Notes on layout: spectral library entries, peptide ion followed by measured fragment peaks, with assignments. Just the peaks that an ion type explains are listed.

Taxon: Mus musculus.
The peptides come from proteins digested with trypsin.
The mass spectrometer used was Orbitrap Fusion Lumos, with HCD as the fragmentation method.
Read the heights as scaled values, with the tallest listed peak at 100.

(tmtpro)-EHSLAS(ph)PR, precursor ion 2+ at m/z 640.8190
175.119|5 (y1), 255.145|2 (y2-NH3), 272.172|26 (y2), 305.214|3 (cleaved tag)
406.262|1 (a1), 412.230|1 (y4-H3PO4), 434.257|5 (b1), 456.249|2 (b6-H3PO4++)
543.321|1 (a2), 571.316|3 (b2), 591.830|100 (precursor-H3PO4++), 612.346|2 (y6-H3PO4)
658.348|4 (b3), 743.436|1 (a4), 749.404|6 (y7-H3PO4), 771.431|4 (b4)
842.468|2 (b5), 911.489|11 (b6-H3PO4)
Reliability: almost certain, 99%

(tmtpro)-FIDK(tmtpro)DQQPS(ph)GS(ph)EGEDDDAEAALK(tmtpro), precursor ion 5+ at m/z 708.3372
120.081|8 (imm. F), 201.087|8 (int AE), 231.061|4 (int DD), 282.705|5 (y2++)
305.214|12 (cleaved tag), 346.087|3 (int DDD), 451.320|85 (y1), 452.283|6 (b1)
556.850|11 (b4++), 564.403|51 (y2), 565.366|5 (b2), 614.364|23 (b5++)
635.440|17 (y3), 678.393|23 (b6++), 706.478|7 (y4), 733.916|4 (b7-NH3++)
742.423|100 (b7++), 825.458|4 (b9-H3PO4++), 853.971|3 (b10-H3PO4++)
Reliability: almost certain, 99%

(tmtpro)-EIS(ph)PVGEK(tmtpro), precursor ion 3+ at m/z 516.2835
281.679|4 (y2-H2O++), 305.214|15 (cleaved tag), 406.261|3 (a1), 434.257|34 (b1)
451.319|52 (y1), 547.340|6 (b2), 580.362|17 (y2), 616.362|35 (b3-H3PO4)
619.373|7 (y3-H2O), 637.383|100 (y3), 713.414|4 (b4-H3PO4), 736.451|11 (y4)
812.482|4 (b5-H3PO4), 869.504|3 (b6-H3PO4)
Reliability: almost certain, 99%

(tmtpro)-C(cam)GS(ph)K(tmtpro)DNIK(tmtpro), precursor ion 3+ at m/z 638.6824
305.214|28 (cleaved tag), 451.320|54 (y1), 465.245|11 (b1), 569.812|13 (b5-H3PO4++)
591.288|6 (b3-H3PO4), 606.023|100 (precursor-H3PO4+++), 626.833|8 (b6-H3PO4++), 676.412|7 (y7-H3PO4++)
678.446|21 (y3)
Reliability: almost certain, 99%